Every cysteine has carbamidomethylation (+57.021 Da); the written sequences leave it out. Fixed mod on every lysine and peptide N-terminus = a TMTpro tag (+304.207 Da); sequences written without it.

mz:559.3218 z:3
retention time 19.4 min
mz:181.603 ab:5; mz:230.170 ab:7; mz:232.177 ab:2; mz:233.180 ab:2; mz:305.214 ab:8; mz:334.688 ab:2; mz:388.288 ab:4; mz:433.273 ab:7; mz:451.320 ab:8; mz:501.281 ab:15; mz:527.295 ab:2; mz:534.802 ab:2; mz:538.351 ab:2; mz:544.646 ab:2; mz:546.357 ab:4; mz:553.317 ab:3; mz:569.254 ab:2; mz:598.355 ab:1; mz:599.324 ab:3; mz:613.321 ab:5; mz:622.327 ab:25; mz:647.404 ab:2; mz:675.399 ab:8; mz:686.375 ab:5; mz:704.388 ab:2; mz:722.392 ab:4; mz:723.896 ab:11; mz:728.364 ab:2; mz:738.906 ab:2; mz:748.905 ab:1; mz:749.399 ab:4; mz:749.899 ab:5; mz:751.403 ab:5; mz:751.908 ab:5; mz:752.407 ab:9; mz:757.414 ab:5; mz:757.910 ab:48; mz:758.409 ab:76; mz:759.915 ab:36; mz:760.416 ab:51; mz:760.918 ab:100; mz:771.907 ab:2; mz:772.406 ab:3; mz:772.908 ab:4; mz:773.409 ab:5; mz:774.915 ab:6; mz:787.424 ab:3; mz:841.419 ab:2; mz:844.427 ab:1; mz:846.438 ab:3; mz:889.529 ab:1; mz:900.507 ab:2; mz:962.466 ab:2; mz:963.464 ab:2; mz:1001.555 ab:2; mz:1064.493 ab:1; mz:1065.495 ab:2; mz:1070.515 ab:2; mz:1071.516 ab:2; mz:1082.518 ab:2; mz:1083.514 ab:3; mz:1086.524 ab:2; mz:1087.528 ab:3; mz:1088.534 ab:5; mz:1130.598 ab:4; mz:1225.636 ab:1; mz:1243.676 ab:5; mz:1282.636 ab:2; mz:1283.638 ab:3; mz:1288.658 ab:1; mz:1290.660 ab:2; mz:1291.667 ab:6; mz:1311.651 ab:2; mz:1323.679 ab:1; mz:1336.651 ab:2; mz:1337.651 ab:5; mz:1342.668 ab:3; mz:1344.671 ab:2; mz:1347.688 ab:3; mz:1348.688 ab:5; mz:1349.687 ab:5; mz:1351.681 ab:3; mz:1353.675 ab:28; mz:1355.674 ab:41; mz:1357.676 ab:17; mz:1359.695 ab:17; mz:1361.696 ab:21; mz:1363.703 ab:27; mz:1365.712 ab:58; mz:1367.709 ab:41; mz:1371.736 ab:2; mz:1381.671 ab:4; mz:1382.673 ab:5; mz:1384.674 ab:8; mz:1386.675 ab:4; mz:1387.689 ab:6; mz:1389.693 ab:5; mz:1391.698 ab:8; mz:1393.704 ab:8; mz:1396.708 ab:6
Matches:
#1 QLETLGQEK and a sodium ion in place of a proton (+21.982 Da), position not fixed by the fragments 35%
#2 anything else 65%
Measured neutral mass: 1674.944 Da
Fragment annotation: y1 at 451.32 | y4 at 787.42 | y5 at 900.51 | y6 at 1001.56 | y6^2+ at 501.28 | y7 at 1130.60 | y8 at 1243.68 | b1 at 433.27 | b2 at 546.36 | b3 at 675.40 | b5 at 889.53 | b8 at 1225.64 | a3 at 647.40 | p-H2O^3+ at 553.32 | cleaved tag at 305.21

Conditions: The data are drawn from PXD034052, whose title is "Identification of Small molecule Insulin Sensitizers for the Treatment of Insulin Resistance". The material is from Mus musculus. Cleavage enzyme: trypsin. Spectra from Orbitrap Eclipse, fragmentation method HCD.